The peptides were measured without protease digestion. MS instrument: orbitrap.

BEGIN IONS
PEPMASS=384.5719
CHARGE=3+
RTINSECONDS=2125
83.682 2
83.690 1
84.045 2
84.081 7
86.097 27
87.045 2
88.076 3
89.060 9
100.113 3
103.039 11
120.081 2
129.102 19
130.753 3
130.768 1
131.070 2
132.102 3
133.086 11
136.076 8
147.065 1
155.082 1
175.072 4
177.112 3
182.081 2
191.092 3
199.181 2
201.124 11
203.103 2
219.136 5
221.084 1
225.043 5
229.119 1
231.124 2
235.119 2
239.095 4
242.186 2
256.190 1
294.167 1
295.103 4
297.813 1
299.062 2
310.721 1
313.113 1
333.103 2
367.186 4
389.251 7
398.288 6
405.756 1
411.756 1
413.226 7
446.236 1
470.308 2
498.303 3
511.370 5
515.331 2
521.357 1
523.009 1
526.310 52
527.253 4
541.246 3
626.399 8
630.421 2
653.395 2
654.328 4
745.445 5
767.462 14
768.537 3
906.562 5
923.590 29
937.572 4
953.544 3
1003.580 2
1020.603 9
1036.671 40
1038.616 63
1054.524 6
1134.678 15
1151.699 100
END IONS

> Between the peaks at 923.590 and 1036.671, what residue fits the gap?
The match is leucine or isoleucine (L/I): gap 113.081, residue mass 113.084.

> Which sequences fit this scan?
DLRLKHRTL
Confidence: high, 99%
Could also be: -

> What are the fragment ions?
84.081: imm. K-NH3
86.097: imm. L/I
132.102: y1
201.124: a2
229.119: b2
389.251: y3
398.288: internal-RLK
470.308: a4
498.303: b4
511.370: internal-LRLK
526.310: y4
626.399: b5
745.445: b6-H2O
906.562: y7-NH3
923.590: y7
1003.580: b8-NH3
1020.603: b8
1036.671: y8
1151.699: parent